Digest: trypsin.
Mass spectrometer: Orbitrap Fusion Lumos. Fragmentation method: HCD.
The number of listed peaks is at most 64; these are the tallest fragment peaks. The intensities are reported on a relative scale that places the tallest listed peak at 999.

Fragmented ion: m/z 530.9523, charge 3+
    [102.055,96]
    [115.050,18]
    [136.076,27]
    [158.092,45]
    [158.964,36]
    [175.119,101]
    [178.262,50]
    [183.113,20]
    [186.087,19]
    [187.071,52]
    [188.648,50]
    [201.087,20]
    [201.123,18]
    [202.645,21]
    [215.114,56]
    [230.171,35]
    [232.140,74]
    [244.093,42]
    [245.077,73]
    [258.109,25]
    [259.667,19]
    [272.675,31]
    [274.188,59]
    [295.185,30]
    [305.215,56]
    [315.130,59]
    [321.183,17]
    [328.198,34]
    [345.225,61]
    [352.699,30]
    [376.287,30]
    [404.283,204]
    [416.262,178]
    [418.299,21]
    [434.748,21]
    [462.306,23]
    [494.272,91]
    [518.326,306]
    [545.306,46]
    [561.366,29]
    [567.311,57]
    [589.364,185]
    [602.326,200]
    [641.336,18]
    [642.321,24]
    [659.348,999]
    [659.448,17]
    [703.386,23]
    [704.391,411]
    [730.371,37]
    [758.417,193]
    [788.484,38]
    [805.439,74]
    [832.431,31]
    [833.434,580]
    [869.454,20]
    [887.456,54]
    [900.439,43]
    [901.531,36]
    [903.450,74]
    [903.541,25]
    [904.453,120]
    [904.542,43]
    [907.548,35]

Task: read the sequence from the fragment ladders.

Since the precursor at m/z 530.9523 has charge 3+, its neutral mass is 1589.835 Da.

Reading the y ions from the C-terminus, with water plus a proton (19.018) as the start:
y1 175.119: +156.101 = R
y2 232.140: +57.021 = G
y3 345.225: +113.085 = L/I
y4 416.262: +71.037 = A
y5 545.306: +129.044 = E
y6 602.326: +57.020 = G
y7 659.348: +57.022 = G
y8 758.417: +99.069 = V
y9 887.456: +129.039 = E
Remaining mass between the last y ion and MH+: 703.39 = a gap, not read here

b ladder from the N-terminus, baseline proton = 1.007:
b1 404.283: +403.276 = V with the terminal +304.21
b2 518.326: +114.043 = N
b3 589.364: +71.038 = A
b4 704.391: +115.027 = D
b5 833.434: +129.043 = E

[TMTpro]-VNADEVGGEALGR matches; calculated mass 1589.833 Da. The steps do not tell L from I, so the letters chosen there are not shown by the ladders.

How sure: 99%
Annotated peaks: Imm-E = 102.06; int GG = 115.05; y1-NH3 = 158.09; y1 = 175.12; int NA = 186.09; int AD = 187.07; int EA = 201.09; y2-NH3 = 215.11; y2 = 232.14; int GGE = 244.09; int DE = 245.08; int GEA = 258.11; cleaved tag = 305.22; int GGEA = 315.13; y3-NH3 = 328.20; y3 = 345.23; a1 = 376.29; b1 = 404.28; y4 = 416.26; b2 = 518.33; y5 = 545.31; a3 = 561.37; b3 = 589.36; y6 = 602.33; y7-H2O = 641.34; y7-NH3 = 642.32; y7 = 659.35; b4 = 704.39; y8 = 758.42; a5 = 805.44; b5 = 833.43; y9-H2O = 869.45; y9 = 887.46